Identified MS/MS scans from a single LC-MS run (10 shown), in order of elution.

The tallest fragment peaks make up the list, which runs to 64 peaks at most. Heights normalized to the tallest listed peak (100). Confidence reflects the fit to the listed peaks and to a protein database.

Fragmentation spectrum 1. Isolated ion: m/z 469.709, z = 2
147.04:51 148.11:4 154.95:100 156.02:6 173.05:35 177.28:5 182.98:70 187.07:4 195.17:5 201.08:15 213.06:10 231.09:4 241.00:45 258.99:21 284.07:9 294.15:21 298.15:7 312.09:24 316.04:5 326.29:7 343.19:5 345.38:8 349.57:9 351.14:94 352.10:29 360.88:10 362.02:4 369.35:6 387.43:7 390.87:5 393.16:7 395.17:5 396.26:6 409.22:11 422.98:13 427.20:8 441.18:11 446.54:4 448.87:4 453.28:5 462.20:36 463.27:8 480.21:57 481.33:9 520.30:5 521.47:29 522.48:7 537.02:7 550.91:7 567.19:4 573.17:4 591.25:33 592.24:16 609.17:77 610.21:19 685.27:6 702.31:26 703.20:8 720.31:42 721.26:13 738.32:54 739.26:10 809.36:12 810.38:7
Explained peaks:
y1+: 147.04
y2+: 294.15
y3+: 351.14
y4+: 480.21
y4++: 241.00
y5+: 609.17
y6+: 738.32
y7+: 809.36
b2+: 201.08
b2-H2O+: 182.98
b3-H2O+: 312.09
b4-H2O+: 441.18
a2+: 173.05
y3+ isotope: 352.10
y4+ isotope: 481.33
y5+ isotope: 610.21
y6+ isotope: 739.26
y7+ isotope: 810.38
Best match: EAEEEGFK (prob. 99%)
Formula: C40H59N9O17; Theoretical neutral mass: 937.4029 Da; Matched intensity: 53%; Cleavages seen: 7 of 7; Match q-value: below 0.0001; Protein match: Rubredoxin (HMPREF0389_01209, D6GSX2); Protein positions: 101-108; Order not shown by the fragments: none

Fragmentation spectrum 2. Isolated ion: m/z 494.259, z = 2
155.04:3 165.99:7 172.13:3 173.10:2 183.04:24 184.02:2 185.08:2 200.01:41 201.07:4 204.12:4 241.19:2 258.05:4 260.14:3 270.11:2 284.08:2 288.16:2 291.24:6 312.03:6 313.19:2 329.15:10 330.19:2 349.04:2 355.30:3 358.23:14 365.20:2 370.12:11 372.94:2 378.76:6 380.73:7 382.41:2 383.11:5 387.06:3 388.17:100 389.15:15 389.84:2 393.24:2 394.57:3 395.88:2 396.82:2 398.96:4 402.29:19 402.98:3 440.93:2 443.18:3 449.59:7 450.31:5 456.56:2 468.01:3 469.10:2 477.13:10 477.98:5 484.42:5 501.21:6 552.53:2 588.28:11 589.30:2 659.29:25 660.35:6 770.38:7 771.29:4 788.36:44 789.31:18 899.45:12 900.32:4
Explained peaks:
y2+: 204.12
y3+: 291.24
y4+: 388.17
y5+: 501.21
y6+: 588.28
y7+: 659.29
y8+: 788.36
b2+: 200.01
b3+: 329.15
y4-H2O+: 370.12
y8-H2O+: 770.38
y9-NH3+: 899.45
b2-NH3+: 183.04
b3-NH3+: 312.03
b4-NH3+: 383.11
a2+: 172.13
y4+ isotope: 389.15
y6+ isotope: 589.30
y7+ isotope: 660.35
y8+ isotope: 789.31
y9-NH3+ isotope: 900.32
Best match: AQEASIPSGK (prob. 99%)
Formula: C41H70N12O16; Theoretical neutral mass: 986.5033 Da; Matched intensity: 69%; Cleavages seen: 7 of 9; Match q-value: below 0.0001; Protein match: 3-oxoacyl-[acyl-carrier-protein] reductase (HMPREF0389_00904, D6GQC9); Protein positions: 202-211; Order not shown by the fragments: A1-Q2, G9-K10

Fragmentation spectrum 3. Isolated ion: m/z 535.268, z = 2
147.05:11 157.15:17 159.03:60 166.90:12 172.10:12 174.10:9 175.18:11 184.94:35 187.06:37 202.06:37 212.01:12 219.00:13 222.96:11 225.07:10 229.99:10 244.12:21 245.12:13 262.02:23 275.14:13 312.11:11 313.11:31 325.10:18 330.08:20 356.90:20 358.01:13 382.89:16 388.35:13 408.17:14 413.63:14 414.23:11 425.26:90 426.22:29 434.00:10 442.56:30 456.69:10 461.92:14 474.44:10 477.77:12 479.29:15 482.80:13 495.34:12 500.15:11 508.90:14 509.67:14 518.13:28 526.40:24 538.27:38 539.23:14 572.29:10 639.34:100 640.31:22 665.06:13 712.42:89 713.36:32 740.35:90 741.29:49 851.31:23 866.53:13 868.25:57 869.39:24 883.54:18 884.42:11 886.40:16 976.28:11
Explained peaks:
y1+: 175.18
y2+: 262.02
y3+: 425.26
y4+: 538.27
y5+: 639.34
y6+: 740.35
y7+: 868.25
b2+: 202.06
b3+: 330.08
y2-H2O+: 244.12
y3-NH3+: 408.17
b2-NH3+: 184.94
b3-H2O+: 312.11
b3-NH3+: 313.11
a2+: 174.10
prec-H2O++: 526.40
y3+ isotope: 426.22
y4+ isotope: 539.23
y5+ isotope: 640.31
y6+ isotope: 741.29
y7+ isotope: 869.39
Best match: SNQTTLYSR (prob. 99%)
Formula: C44H72N14O17; Theoretical neutral mass: 1068.5200 Da; Matched intensity: 49%; Cleavages seen: 7 of 8; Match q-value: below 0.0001; Protein match: Polysaccharide deacetylase (HMPREF0389_00484, D6GSC7); Protein positions: 69-77; Order not shown by the fragments: S1-N2

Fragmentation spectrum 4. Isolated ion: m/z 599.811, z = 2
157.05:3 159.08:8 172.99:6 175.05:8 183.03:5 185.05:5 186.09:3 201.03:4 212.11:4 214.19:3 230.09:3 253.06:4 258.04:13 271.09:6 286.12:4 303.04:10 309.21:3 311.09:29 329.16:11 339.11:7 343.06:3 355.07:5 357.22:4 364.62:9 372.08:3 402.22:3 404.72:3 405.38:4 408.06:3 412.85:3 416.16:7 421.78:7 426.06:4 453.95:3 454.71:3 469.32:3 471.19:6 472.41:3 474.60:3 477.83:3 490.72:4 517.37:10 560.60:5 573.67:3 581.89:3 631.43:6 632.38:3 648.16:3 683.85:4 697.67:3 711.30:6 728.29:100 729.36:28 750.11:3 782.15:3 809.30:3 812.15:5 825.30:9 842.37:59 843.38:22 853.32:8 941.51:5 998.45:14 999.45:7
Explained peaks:
y1+: 175.05
y2+: 303.04
y3+: 416.16
y4+: 517.37
y6+: 728.29
y6++: 364.62
y7+: 842.37
y8+: 941.51
y9+: 998.45
b2+: 201.03
b3+: 258.04
b4+: 357.22
b5+: 471.19
y1-H2O+: 157.05
y2-NH3+: 286.12
y6-NH3+: 711.30
y7-NH3+: 825.30
b2-H2O+: 183.03
b4-H2O+: 339.11
a2+: 172.99
a3+: 230.09
a4+: 329.16
y6+ isotope: 729.36
y7+ isotope: 843.38
y9+ isotope: 999.45
Best match: EAGVNPNTIQR (prob. 99%)
Formula: C49H83N17O18; Theoretical neutral mass: 1197.6102 Da; Matched intensity: 67%; Cleavages seen: 8 of 10; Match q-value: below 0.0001; Protein match: Transcriptional regulator, GntR family (HMPREF0389_01511, D6GTS2); Protein positions: 43-53; Order not shown by the fragments: E1-A2, P6-N7

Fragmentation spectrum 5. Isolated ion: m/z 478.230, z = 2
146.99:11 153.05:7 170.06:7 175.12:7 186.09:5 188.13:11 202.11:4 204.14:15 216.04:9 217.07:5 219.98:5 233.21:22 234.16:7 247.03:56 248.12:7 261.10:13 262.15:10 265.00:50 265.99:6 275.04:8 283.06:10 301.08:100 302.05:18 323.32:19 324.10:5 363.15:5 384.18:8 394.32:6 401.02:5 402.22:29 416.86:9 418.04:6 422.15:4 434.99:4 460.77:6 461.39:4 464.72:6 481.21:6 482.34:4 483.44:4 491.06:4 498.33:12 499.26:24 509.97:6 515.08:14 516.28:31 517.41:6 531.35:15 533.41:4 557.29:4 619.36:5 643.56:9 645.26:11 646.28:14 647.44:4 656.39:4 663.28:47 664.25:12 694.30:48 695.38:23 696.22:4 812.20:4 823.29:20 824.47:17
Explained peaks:
y1+: 146.99
y2+: 204.14
y3+: 301.08
y4+: 402.22
y5+: 516.28
y6+: 663.28
y2-H2O+: 186.09
y3-H2O+: 283.06
y4-H2O+: 384.18
y5-H2O+: 498.33
y5-NH3+: 499.26
y6-H2O+: 645.26
y6-NH3+: 646.28
y6-H2O++: 323.32
b2-H2O+: 275.04
b3-H2O+: 422.15
a2+: 265.00
y5+ isotope: 517.41
y6-NH3+ isotope: 647.44
y6+ isotope: 664.25
Best match: EYFNTPGK (prob. 99%)
Formula: C44H62N10O14; Theoretical neutral mass: 954.4447 Da; Matched intensity: 49%; Cleavages seen: 6 of 7; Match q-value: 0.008; Protein match: Amino acid carrier protein (agcS, D6GT03); Protein positions: 461-468; Order not shown by the fragments: E1-Y2

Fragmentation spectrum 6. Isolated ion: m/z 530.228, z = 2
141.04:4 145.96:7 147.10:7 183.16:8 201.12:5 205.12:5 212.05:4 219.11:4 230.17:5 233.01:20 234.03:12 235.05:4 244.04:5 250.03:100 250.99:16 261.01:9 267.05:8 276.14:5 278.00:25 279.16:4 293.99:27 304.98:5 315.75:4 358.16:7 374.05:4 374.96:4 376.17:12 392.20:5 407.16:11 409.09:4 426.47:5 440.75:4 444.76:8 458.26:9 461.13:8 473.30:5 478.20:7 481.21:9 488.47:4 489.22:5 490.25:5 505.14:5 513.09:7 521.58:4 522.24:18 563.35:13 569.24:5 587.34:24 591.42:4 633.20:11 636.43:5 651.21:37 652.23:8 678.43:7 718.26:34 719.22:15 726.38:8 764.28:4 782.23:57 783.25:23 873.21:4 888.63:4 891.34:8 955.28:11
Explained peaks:
y1+: 147.10
y2+: 293.99
y3+: 407.16
y4+: 522.24
y5+: 651.21
y6+: 782.23
b2+: 278.00
b3+: 409.09
y2-H2O+: 276.14
y4-NH3+: 505.14
y5-H2O+: 633.20
y6-H2O+: 764.28
b2-NH3+: 261.01
a2+: 250.03
y5+ isotope: 652.23
y6+ isotope: 783.25
Best match: NYMEDIM[+15.9949]K (prob. 99%)
Formula: C44H70N10O16S2; Theoretical neutral mass: 1058.4413 Da; Matched intensity: 48%; Cleavages seen: 6 of 7; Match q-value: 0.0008; Protein match: Copper amine oxidase-like N-terminal domain-containing protein (HMPREF0389_01643, D6GU53); Protein positions: 125-132; Order not shown by the fragments: N1-Y2

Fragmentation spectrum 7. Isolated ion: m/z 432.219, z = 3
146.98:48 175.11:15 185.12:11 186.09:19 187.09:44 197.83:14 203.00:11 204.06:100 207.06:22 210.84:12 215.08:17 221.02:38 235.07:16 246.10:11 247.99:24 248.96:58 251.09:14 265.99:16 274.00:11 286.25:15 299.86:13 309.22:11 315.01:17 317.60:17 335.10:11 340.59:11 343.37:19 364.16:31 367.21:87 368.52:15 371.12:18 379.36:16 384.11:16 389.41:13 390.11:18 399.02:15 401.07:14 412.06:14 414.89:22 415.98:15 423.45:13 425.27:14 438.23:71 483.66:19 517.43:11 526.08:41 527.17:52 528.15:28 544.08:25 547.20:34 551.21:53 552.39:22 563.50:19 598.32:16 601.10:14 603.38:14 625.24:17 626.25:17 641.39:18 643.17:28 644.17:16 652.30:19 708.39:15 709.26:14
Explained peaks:
y1+: 146.98
y2+: 204.06
y3+: 367.21
y4+: 438.23
y5+: 551.21
y6+: 652.30
b2+: 265.99
b4+: 544.08
b5+: 643.17
b2-H2O+: 247.99
b3-NH3+: 412.06
b4-H2O+: 526.08
a3+: 401.07
y5+ isotope: 552.39
Best match: QHYDVTLAYGK (prob. 99%)
Formula: C59H87N15O18; Theoretical neutral mass: 1293.6354 Da; Matched intensity: 38%; Cleavages seen: 8 of 10; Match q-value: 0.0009; Protein match: 2-oxoglutarate reductase (pdxB, D6GSV7); Protein positions: 19-29; Order not shown by the fragments: Q1-H2, Y3-D4

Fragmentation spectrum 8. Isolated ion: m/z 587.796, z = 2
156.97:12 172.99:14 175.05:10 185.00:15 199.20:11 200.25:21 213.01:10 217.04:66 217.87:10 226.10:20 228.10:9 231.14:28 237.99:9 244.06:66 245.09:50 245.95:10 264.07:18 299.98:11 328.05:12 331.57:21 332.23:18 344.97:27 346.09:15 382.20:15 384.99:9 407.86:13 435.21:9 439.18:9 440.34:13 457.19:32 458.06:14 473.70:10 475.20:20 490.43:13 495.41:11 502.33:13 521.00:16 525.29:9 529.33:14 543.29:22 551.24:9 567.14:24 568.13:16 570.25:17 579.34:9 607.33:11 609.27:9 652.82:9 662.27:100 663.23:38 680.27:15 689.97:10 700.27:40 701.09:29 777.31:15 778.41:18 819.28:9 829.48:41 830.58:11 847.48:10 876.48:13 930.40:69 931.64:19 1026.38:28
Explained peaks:
y2+: 244.06
y6+: 700.27
y7+: 829.48
y8+: 930.40
b4+: 475.20
y2-H2O+: 226.10
b4-H2O+: 457.19
a2+: 217.04
b3-H2O+ or y3-NH3+: 328.05
b5-H2O+ or y5-NH3+: 570.25
y7+ isotope: 830.58
Best match: DETEIELTPK (prob. 99%)
Formula: C50H83N11O21; Theoretical neutral mass: 1173.5765 Da; Matched intensity: 31%; Cleavages seen: 4 of 9; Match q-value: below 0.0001; Protein match: Stage 0 sporulation protein A homolog (HMPREF0389_00383, D6GS27); Protein positions: 147-156; Order not shown by the fragments: D1-E2, I5-T8, P9-K10

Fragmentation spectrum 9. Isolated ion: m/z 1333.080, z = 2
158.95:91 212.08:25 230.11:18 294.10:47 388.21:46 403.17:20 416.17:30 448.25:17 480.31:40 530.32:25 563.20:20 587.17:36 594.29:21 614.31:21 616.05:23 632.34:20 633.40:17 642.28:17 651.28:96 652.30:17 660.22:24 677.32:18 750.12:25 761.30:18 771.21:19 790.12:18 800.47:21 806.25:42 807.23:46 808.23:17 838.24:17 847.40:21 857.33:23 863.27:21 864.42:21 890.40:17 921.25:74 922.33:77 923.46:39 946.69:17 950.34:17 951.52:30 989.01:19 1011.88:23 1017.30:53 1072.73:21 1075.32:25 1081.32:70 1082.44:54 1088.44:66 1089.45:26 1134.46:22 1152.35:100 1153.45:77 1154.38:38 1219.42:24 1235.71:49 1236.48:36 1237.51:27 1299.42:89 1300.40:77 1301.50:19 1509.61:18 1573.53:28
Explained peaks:
y2+: 294.10
y4+: 480.31
y5+: 594.29
y6+: 651.28
y7+: 750.12
y8+: 807.23
y10+: 921.25
y11+: 1081.32
y12+: 1152.35
y13+: 1299.42
b3+: 230.11
b4+: 416.17
b5+: 563.20
b6+: 677.32
b7+: 806.25
b8+: 863.27
y8-NH3+: 790.12
y9-NH3+: 847.40
y12-H2O+: 1134.46
b3-H2O+: 212.08
b6-NH3+: 660.22
b10-H2O+: 1075.32
y6+ isotope: 652.30
y8+ isotope: 808.23
y11+ isotope: 1082.44
y12+ isotope: 1153.45
y13+ isotope: 1300.40
Best match: ASAWFNEGTEC[+57.0215]IFAC[+57.0215]GGGVGNSVM[+15.9949]K (prob. 99%)
Formula: C113H169N31O38S3; Theoretical neutral mass: 2664.1407 Da; Matched intensity: 51%; Cleavages seen: 16 of 24; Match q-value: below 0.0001; Protein match: Basic membrane protein (HMPREF0389_01008, D6GQN3); Protein positions: 230-254; Order not shown by the fragments: A1-A3, T9-I12, S22-V23, M24-K25

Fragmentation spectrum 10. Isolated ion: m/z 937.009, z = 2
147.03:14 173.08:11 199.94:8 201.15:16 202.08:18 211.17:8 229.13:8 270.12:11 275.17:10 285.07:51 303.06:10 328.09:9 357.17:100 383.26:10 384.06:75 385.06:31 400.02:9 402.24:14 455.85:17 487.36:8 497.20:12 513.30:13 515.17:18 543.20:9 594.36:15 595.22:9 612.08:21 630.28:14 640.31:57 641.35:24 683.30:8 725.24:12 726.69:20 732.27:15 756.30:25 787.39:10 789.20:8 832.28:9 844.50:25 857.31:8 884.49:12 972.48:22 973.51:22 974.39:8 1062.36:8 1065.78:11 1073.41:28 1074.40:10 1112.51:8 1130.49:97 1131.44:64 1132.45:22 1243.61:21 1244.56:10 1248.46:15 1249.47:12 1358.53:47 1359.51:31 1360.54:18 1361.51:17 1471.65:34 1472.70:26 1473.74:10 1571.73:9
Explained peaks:
y1+: 147.03
y3+: 357.17
y5+: 543.20
y6+: 640.31
y7+: 787.39
y8+: 844.50
y10+: 972.48
y11+: 1073.41
y12+: 1130.49
y13+: 1243.61
y14+: 1358.53
y15+: 1471.65
b2+: 202.08
b3+: 303.06
b4+: 402.24
b5+: 515.17
b6+: 630.28
y12-H2O+: 1112.51
b3-H2O+: 285.07
b4-H2O+: 384.06
b5-H2O+: 497.20
b7-H2O+: 725.24
a3+: 275.17
y6+ isotope: 641.35
y11+ isotope: 1074.40
y12+ isotope: 1131.44
y13+ isotope: 1244.56
y14+ isotope: 1359.51
y15+ isotope: 1472.70
Best match: NSTVIDIGTGAGFPSVPIK (prob. 99%)
Formula: C84H137N21O27; Theoretical neutral mass: 1871.9993 Da; Matched intensity: 65%; Cleavages seen: 14 of 18; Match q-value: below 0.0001; Protein match: Ribosomal RNA small subunit methyltransferase G (rsmG, D6GSW9); Protein positions: 70-88; Order not shown by the fragments: N1-S2, G10-A11, S15-V16, P17-I18

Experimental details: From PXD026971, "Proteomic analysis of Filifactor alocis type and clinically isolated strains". Biological source: Filifactor alocis. The digest was prepared with trypsin. Fragmentation was carried out by HCD, with Orbitrap Fusion as the instrument. Expect fragment mass errors of up to 0.5 m/z.